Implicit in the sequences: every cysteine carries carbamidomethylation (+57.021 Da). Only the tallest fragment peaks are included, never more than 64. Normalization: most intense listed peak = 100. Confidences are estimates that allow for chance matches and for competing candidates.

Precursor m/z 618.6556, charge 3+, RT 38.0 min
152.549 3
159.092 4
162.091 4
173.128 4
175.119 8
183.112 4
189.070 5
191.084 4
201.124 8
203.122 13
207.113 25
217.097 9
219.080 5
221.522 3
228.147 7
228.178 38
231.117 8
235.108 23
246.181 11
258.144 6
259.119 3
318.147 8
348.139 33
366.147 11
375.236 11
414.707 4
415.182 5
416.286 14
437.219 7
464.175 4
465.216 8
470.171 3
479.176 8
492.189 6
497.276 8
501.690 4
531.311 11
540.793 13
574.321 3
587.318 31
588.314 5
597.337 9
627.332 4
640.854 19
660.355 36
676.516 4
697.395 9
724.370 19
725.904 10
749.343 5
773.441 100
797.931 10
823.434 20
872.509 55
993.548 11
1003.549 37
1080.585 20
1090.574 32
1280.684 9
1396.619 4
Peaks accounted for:
175.119 y1 +R
375.236 y3 +LS
587.318 y5 +PD
724.370 y6 +H
823.434 y7 +V
993.548 y9 +GI
497.276 y9++
1080.585 y10 +S
540.793 y10++
597.337 y11++ +L
1280.684 y12 +S
640.854 y12++
697.395 y13++ +L
725.904 y14++ +G
797.931 y16++ +GS
258.144 int SGL
Likeliest peptide: AGMGSGLSLSGIVHPDLSR
Probability: 99%
PTMs: none
Chemical formula: C78H132N24O26S
Precursor error: -0.8 ppm
Explained intensity: 26%
Bonds covered: 12 of 18
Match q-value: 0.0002
Protein match: Very long-chain specific acyl-CoA dehydrogenase, mitochondrial (ACADVL, A0A3Q2H2J1)
Residues: 601-619
Stretches of unproven order: A1-M3, G4-S5, G11-I12, P15-D16, L17-S18

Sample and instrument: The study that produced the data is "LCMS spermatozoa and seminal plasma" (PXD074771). The sample under study is from Equus caballus. Sample details: material: spermatozoa (semen pellet). enzyme=trypsin. Note that the data were acquired on Q Exactive HF with HCD fragmentation.